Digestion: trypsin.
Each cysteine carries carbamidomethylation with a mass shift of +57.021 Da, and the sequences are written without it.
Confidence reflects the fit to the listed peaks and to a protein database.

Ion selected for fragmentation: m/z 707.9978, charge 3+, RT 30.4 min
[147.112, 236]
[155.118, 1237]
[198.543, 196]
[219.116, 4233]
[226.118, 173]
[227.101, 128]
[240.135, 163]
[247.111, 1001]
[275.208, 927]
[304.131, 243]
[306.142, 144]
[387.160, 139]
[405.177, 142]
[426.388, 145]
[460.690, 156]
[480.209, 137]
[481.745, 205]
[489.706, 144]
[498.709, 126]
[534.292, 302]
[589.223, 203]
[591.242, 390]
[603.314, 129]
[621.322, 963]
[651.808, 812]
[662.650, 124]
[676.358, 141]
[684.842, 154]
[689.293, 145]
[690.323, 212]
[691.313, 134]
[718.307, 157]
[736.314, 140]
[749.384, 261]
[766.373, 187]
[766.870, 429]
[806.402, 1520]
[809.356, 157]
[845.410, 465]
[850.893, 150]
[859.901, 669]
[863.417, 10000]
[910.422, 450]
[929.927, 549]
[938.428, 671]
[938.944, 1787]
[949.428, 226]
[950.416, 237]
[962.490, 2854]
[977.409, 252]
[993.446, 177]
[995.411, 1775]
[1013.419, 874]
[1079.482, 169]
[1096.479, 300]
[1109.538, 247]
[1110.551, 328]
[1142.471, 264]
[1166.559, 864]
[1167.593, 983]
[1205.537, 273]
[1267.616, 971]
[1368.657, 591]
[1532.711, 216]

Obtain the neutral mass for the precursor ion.
It comes to 2120.972 Da, via (m/z − 1.00728) × 3.

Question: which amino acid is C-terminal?
It is lysine (K).

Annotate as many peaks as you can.
y1+ = 147.11; a2+ = 219.12; b3-CH4SO+ = 240.14; b2+ = 247.11; y2+ = 275.21; b3+ = 304.13; int TGF = 306.14; b4+ = 405.18; y11++ = 481.75; y5+ = 534.29; b6+ = 591.24; y6-H2O+ = 603.31; y6+ = 621.32; y15++ = 684.84; y8+ = 749.38; y16++ = 766.37; y9+ = 806.40; y10-H2O+ = 845.41; y18-NH3++ = 850.89; y10+ = 863.42; y20-NH3++ = 929.93; y20++ = 938.43; b10-CH4SO+ = 949.43; y11+ = 962.49; b10-H2O+ = 995.41; b10+ = 1013.42; y12+ = 1109.54; b11-H2O+ = 1142.47; y13+ = 1166.56; y14+ = 1267.62; y15+ = 1368.66

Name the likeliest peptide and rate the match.
M[Oxidation]VGTGEYTTGFVGGGASGSDKK
Certainty: 99%

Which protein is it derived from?
Gfo/Idh/MocA-like oxidoreductase N-terminal domain-containing protein (SMACR_06595, A0A8S8ZXE7), residues 9 to 30.

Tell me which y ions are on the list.
y1, y2, y5, y6, y8, y9, y10, y11, y12, y13, y14, y15, y16 and y20.